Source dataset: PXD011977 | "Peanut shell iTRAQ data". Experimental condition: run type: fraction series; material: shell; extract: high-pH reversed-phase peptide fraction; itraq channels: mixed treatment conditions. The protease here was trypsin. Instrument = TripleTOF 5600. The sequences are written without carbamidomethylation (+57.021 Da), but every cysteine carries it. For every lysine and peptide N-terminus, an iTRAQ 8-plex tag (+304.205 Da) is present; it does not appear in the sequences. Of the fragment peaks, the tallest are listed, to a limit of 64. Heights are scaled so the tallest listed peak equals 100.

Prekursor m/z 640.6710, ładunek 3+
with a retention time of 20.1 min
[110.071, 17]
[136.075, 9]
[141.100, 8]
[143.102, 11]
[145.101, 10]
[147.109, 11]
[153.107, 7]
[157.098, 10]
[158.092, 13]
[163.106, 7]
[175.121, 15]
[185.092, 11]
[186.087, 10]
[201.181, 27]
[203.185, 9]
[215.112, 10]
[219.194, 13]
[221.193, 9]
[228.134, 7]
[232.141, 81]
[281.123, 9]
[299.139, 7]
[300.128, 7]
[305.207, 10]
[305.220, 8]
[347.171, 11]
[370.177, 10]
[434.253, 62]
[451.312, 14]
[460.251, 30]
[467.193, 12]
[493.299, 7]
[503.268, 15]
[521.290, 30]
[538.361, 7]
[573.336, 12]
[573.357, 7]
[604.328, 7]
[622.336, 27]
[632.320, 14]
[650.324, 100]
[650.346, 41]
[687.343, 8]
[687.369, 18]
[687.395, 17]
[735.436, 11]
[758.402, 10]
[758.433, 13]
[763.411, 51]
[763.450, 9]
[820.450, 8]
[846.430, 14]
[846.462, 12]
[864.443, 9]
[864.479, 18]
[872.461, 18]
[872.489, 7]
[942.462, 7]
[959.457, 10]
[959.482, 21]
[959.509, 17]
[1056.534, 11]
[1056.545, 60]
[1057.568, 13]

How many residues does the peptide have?
Residues: 15.

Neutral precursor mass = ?
It comes to 1918.991 Da, via (m/z − 1.00728) × 3.

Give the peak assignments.
mz,ion
175.12,y(1) +R
232.14,y(2) +G
347.17,y(3) +D
460.25,y(4) +L
573.34,y(5) +I
687.37,y(6) +N
758.40,y(7) +A
872.46,y(8) +N
959.48,y(9) +S
1056.55,y(10) +P
434.25,b(1) +E
521.29,b(2) +S
650.32,b(3) +E
763.41,b(4) +L
864.48,b(5) +T
158.09,y(1)-NH3
215.11,y(2)-NH3
942.46,y(9)-NH3
503.27,b(2)-H2O
632.32,b(3)-H2O
846.46,b(5)-H2O
493.30,a(2)
622.34,a(3)
157.10,int. PS-CO
185.09,int. PS
186.09,int. NA
228.13,int. NI
300.13,int. NAN

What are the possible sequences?
1) ESELTPSNANILDGR, probability 99%

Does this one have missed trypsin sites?
There are none.

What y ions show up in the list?
y1, y2, y3, y4, y5, y6, y7, y8, y9 and y10.

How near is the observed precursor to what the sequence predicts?
The theoretical value, m/z 640.6707, yields a relative error of +0.5 ppm.

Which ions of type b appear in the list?
b1, b2, b3, b4 and b5.